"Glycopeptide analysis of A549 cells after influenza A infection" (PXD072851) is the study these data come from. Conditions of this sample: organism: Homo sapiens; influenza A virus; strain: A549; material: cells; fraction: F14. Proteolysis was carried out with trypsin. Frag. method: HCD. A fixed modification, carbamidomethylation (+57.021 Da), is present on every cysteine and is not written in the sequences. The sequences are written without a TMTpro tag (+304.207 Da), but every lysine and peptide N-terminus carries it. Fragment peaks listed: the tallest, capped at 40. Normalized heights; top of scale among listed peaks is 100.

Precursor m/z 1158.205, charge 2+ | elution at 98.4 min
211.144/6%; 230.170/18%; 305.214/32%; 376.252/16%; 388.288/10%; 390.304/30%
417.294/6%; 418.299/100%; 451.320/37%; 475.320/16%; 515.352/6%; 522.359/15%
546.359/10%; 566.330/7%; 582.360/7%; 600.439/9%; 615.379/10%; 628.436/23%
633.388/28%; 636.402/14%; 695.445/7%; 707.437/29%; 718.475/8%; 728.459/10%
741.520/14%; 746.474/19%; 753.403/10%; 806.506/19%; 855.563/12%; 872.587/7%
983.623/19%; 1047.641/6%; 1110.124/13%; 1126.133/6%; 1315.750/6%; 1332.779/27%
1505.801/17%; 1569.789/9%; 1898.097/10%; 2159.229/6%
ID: LPILNQPSTQIVANAK
Posterior probability: 0.99
Other contenders: -
Modifications: only the fixed ones | Molecular formula: C92[13C]14H181N23[15N]4O29 | Theoretical neutral mass: 2314.3870 Da | Backbone bonds with an ion: 12 of 15 | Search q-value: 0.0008 | Source protein: Perilipin-2 (PLIN2, Q99541) | Location: 94-109 | Observed mass: 2314.395 Da
Labelled peaks:
211.144/6% int(PI); 230.170/18% ?; 305.214/32% tag ion; 376.252/16% ?; 388.288/10% ?; 390.304/30% a1
417.294/6% ?; 418.299/100% b1; 451.320/37% y1; 475.320/16% ?; 515.352/6% b2; 522.359/15% y2
546.359/10% ?; 566.330/7% int(PILNQ); 582.360/7% ?; 600.439/9% a3; 615.379/10% ?; 628.436/23% b3
633.388/28% ?; 636.402/14% y3; 695.445/7% ?; 707.437/29% y4; 718.475/8% ?; 728.459/10% ?
741.520/14% b4; 746.474/19% ?; 753.403/10% ?; 806.506/19% y5; 855.563/12% b5; 872.587/7% ?
983.623/19% b6; 1047.641/6% y7; 1110.124/13% ?; 1126.133/6% ?; 1315.750/6% y10-NH3; 1332.779/27% y10
1505.801/17% ?; 1569.789/9% ?; 1898.097/10% y15; 2159.229/6% ?